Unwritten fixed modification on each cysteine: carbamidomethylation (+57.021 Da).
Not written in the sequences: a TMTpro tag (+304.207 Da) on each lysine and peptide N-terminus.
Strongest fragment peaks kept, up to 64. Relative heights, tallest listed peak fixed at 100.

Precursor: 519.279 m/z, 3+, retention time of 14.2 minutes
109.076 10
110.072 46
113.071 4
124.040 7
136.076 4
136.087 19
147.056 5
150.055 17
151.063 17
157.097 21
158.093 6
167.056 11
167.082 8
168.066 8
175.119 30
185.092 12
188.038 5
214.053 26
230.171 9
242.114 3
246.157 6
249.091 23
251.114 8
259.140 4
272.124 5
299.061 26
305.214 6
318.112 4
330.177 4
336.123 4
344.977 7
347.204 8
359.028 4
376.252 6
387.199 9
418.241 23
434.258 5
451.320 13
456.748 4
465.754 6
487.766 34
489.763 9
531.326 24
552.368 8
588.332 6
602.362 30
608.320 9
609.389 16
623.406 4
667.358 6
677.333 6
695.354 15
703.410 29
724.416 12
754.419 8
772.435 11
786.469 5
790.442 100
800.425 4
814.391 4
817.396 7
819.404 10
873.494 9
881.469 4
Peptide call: ESSSHN(deam)GTK
ID confidence: good
Chemical formula: C52[13C]14H108N14[15N]4O24
Calculated mass: 1554.8135 Da
Explained intensity: 18%
Bond coverage: 7 of 8
Observed mass: 1554.815 Da
Stretches of unproven order: none
Fragment ions: immonium H = 110.072, y3 = 609.389, b4 = 695.354, y1 = 451.320, y4 = 724.416, b3 = 608.320, y2 = 552.368, a4 = 667.358, whole tag = 305.214, y6-18^2+ = 465.754, b1 = 434.258

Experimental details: The sample derives from Arabidopsis thaliana. The sample: material: seedlings; medium: MS solid medium. Proteolysis was carried out with trypsin. Tandem mass spectra were obtained on Q Exactive HF by means of HCD fragmentation.